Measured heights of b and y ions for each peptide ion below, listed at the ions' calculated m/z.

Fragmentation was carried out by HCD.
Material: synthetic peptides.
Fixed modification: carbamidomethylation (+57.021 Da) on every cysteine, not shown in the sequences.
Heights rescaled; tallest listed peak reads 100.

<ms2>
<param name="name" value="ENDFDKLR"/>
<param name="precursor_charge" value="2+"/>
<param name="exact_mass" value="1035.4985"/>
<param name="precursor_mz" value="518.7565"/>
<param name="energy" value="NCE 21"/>
<mz>175.119 244.093 288.203 339.700 359.120 397.214 416.298 454.235 506.188 531.325 621.215 678.393 749.310 793.420 862.394 907.463</mz>
<rel>39 23 34 29 28 37 69 100 4 56 23 58 3 76 13 4</rel>
<ion>"y1" "b2" "y2" "y5(2+)" "b3" "y6(2+)" "y3" "y7(2+)" "b4" "y4" "b5" "y5" "b6" "y6" "b7" "y7"</ion>
</ms2>

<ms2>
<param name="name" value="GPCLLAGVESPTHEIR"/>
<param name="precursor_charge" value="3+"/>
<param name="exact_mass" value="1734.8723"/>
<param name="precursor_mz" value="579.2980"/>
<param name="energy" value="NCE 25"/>
<mz>155.081 175.119 288.203 315.112 376.706 417.246 420.222 428.196 484.743 534.278 541.280 562.788 598.307 612.317 654.849 655.352 669.339 711.391 752.405 768.407 791.406 839.437 897.450 968.480 1124.569 1195.607</mz>
<rel>12 2 8 41 9 3 19 20 8 8 19 64 100 13 89 66 5 50 19 3 40 16 4 16 5 4</rel>
<ion>"b2" "y1" "y2" "b3" "y6(2+)" "y3" "y7(2+)" "b4" "y8(2+)" "y9(2+)" "b5" "y10(2+)" "y11(2+)" "b6" "y12(2+)" "y5" "b7" "y13(2+)" "y6" "b8" "y14(2+)" "y7" "b9" "y8" "y10" "y11"</ion>
</ms2>

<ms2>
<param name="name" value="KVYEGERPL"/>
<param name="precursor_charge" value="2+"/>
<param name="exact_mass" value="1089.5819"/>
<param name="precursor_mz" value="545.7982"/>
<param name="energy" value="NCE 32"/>
<mz>228.171 229.155 385.256 391.234 514.298 520.277 571.320 700.362 862.442 863.426 962.494</mz>
<rel>7 4 4 2 2 1 22 20 3 100 36</rel>
<ion>"b2" "y2" "y3" "b3" "y4" "b4" "y5" "y6" "b7" "y7" "y8"</ion>
</ms2>

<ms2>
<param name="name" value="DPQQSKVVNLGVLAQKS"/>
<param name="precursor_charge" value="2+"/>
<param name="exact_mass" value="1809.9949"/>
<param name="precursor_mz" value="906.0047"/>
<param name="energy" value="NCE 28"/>
<mz>213.087 234.145 341.146 362.203 433.241 469.204 546.325 556.236 583.812 633.346 645.393 684.331 689.888 702.414 725.407 735.936 783.400 789.436 799.965 815.499 848.491 853.483 882.468 929.541 996.511 1028.610 1109.595 1127.678 1166.616 1255.773 1265.685 1342.805 1378.769</mz>
<rel>1 11 3 6 9 6 9 4 5 7 2 3 4 6 2 3 6 2 5 3 100 2 6 6 2 6 3 5 2 1 4 3 2</rel>
<ion>"b2" "y2" "b3" "y3" "y4" "b4" "y5" "b5" "b11(2+)" "b12(2+)" "y6" "b6" "b13(2+)" "y7" "b14(2+)" "y14(2+)" "b7" "b15(2+)" "y15(2+)" "y8" "y16(2+)" "b16(2+)" "b8" "y9" "b9" "y10" "b10" "y11" "b11" "y12" "b12" "y13" "b13"</ion>
</ms2>

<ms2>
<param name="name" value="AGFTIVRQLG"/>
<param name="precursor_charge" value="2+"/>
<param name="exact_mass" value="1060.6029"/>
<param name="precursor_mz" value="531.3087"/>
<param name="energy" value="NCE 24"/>
<mz>129.066 189.123 276.134 317.182 373.221 377.182 393.745 437.251 467.279 473.283 490.266 493.793 495.790 572.352 589.334 685.436 745.436 786.483 873.494 933.552 990.573</mz>
<rel>3 11 22 5 6 24 5 27 16 32 17 25 3 100 5 52 11 60 33 5 4</rel>
<ion>"b2" "y2" "b3" "y3" "b7(2+)" "b4" "y7(2+)" "b8(2+)" "y8(2+)" "y4" "b5" "b9(2+)" "y9(2+)" "y5" "b6" "y6" "b7" "y7" "b8" "y8" "y9"</ion>
</ms2>